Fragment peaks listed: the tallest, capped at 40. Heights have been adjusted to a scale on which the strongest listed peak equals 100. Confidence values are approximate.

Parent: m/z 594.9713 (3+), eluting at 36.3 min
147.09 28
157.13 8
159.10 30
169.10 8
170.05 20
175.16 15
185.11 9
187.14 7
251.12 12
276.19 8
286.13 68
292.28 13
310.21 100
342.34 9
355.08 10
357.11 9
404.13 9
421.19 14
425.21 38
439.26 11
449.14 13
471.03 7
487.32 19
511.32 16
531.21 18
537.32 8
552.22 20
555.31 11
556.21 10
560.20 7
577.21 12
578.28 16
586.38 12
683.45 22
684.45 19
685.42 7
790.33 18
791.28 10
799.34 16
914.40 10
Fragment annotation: 310.21 is y8+++; 286.13 is y2-NH3; 159.10 is immonium W; 147.09 is y1; 683.45 is y6; 487.32 is y4; 799.34 is b6; 586.38 is y5; 342.34 is y6++
What it could be:
* WNNNRNGEDPVAIRK 99%
PTMs: none | Molecular formula: C75H119N27O24 | Monoisotopic mass: 1781.8921 Da | Precursor error: -0.0 ppm | Cleavages seen: 6 of 14 | Source protein: Succinate dehydrogenase flavoprotein subunit (sdhA, P0AC43) | Organism: Escherichia coli | Neutral mass: 1781.892 Da

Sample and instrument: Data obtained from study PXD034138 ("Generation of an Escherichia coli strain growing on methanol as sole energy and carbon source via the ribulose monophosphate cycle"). In terms of species, the sample is from Escherichia coli. The sample: material: cells. The digesting enzyme was trypsin. For these measurements the instrument was Orbitrap Fusion Lumos. The fragment scans are low resolution (about ±0.5 m/z).